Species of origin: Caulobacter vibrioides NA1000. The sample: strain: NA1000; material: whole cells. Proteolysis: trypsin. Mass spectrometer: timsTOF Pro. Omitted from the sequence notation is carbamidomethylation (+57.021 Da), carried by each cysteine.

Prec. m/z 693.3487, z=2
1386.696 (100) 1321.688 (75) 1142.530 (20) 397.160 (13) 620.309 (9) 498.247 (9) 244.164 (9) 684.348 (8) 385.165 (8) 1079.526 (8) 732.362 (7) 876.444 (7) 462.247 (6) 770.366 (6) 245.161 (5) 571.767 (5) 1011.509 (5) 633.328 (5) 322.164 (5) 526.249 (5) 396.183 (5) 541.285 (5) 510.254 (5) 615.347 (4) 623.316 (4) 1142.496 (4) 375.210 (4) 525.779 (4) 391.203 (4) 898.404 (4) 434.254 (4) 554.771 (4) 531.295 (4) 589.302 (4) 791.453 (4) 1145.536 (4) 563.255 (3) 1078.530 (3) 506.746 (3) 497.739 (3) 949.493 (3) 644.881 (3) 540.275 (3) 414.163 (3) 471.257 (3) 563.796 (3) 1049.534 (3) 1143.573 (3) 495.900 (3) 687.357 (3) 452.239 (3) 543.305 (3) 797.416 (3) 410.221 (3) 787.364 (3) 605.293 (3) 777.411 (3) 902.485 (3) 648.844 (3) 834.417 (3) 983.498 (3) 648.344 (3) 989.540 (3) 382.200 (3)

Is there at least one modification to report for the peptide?
Yes, modified as follows: oxidation on M10.

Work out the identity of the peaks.
y2 +PK	244.164
y3 +M[Oxidation]	391.203
y5 +EL	633.328
y7 +KD	876.444
y8 +L	989.540
y9(2+) +H	563.796
b4	397.160
b5 +L	510.254
b9(2+)	498.247
b10 +M[Oxidation]	1142.530
b10(2+)	571.767
b11(2+) +P	620.309
b10-64	1078.530
b10-17(2+)	563.255
p-18(2+)	684.348

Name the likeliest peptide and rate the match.
GAMHLKDELM[Oxidation]PK
Confidence in the match: high
Lower-ranked matches: -